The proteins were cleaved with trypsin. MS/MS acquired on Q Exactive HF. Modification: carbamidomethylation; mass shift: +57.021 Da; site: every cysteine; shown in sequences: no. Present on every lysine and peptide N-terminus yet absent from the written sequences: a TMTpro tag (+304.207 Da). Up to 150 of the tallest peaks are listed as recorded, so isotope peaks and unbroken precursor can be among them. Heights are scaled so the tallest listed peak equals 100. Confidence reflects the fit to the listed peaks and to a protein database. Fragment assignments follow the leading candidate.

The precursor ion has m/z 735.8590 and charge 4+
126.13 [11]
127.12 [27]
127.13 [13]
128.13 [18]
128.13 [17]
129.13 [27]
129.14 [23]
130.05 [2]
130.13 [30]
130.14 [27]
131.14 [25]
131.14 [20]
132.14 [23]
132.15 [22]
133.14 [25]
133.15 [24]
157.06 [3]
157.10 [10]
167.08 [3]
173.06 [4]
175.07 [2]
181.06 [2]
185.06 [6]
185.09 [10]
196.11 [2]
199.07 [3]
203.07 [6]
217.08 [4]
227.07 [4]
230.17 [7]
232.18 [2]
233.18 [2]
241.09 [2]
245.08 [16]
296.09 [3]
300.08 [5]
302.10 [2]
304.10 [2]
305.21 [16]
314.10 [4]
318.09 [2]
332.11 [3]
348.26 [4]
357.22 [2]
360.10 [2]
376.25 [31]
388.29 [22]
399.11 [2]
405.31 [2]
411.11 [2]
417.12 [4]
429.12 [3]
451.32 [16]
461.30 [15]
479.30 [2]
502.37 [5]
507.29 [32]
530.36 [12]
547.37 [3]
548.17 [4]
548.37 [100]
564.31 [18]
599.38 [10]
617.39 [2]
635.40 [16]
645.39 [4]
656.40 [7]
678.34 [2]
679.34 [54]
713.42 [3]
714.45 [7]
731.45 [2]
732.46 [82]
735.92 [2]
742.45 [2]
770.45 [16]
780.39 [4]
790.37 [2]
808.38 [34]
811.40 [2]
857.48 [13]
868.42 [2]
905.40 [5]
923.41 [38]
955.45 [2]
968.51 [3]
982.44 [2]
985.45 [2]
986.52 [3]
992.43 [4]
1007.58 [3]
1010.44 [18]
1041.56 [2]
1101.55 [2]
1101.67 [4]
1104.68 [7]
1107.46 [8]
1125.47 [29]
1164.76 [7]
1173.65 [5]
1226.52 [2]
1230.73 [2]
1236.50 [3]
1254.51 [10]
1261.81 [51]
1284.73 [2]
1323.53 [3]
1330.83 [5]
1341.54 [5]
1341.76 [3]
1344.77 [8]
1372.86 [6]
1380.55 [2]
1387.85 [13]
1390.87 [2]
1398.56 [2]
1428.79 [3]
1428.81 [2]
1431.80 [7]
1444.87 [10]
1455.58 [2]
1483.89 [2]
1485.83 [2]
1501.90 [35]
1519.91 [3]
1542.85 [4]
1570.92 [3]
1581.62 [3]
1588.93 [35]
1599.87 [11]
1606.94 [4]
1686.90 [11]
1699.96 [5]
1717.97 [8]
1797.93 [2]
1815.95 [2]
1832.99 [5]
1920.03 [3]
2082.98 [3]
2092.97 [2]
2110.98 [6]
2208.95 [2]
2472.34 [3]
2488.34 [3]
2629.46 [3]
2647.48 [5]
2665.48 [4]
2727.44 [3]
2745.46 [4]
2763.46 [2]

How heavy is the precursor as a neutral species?
Using (m/z − 1.00728) × 4, the mass is 2939.407 Da.

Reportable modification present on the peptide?
Yes, modified as follows: phosphorylation on S14.

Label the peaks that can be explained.
y_1 at 451.32 | y_2 at 548.37 | y_3 at 635.40 | y_4 at 732.46 | y_5 at 1164.76 | y_6 at 1261.81 | y_7 at 1428.81 | y_8 at 1485.83 | y_9 at 1542.85 | y_10 at 1599.87 | y_11 at 1686.90 | y_12 at 1815.95 | b_1 at 376.25 | b_2 at 507.29 | b_3 at 564.31 | b_4 at 679.34 | b_5 at 808.38 | b_6 at 923.41 | b_7 at 1010.44 | b_8 at 1125.47 | b_9 at 1254.51 | b_10 at 1341.54 | b_11 at 1398.56 | b_12 at 1455.58 | b_16 at 2208.95 | y_2-H2O at 530.36 | y_3-H2O at 617.39 | y_4-H2O at 714.45 | y_7-H3PO4 at 1330.83 | y_8-H3PO4 at 1387.85 | y_9-H3PO4 at 1444.87 | y_10-H3PO4 at 1501.90 | y_11-H3PO4 at 1588.93 | y_12-H3PO4 at 1717.97 | y_12-H2O at 1797.93 | y_13-H3PO4 at 1832.99 | y_14-H3PO4 at 1920.03 | b_5-H2O at 790.37 | b_6-H2O at 905.40 | b_7-H2O at 992.43 | b_8-H2O at 1107.46 | b_9-H2O at 1236.50 | b_10-H2O at 1323.53 | b_11-H2O at 1380.55 | b_14-H3PO4 at 1581.62 | b_16-H3PO4 at 2110.98 | a_1 at 348.26 | a_2 at 479.30 | a_5 at 780.39 | a_7 at 982.44 | a_9 at 1226.52 | internal PS-CO at 157.10 | internal PS-H2O at 167.08 | internal GD at 173.06 | internal DS-CO at 175.07 | internal DS-H2O at 185.06 | internal PS at 185.09 | internal ES-H2O at 199.07 | internal DS at 203.07 | internal ES at 217.08 | internal DE-H2O at 227.07 | internal DE at 245.08 | internal DSD-H2O at 300.08 | internal GDE at 302.10 | internal MGD at 304.10 | internal EDS-H2O at 314.10 | internal DSD at 318.09 | internal EDS at 332.11 | internal DED at 360.10 | internal GDED at 417.12 | whole tag at 305.21 | reporter ion at 126.13 | reporter ion at 127.12 | reporter ion at 127.13 | reporter ion at 128.13 | reporter ion at 128.13 | reporter ion at 129.13 | reporter ion at 129.14 | reporter ion at 130.13 | reporter ion at 130.14 | reporter ion at 131.14 | reporter ion at 131.14 | reporter ion at 132.14 | reporter ion at 132.15 | reporter ion at 133.14 | reporter ion at 133.15

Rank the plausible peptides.
AMGDEDSDESGGGS(ph)PKPSPK (prob. 0.99)

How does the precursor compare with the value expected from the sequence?
Calculated m/z 735.8583 implies an error of +0.9 ppm.

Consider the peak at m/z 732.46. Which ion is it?
At m/z 732.46: y_4, corresponding to the last 4 residues (PSPK), charge 1+.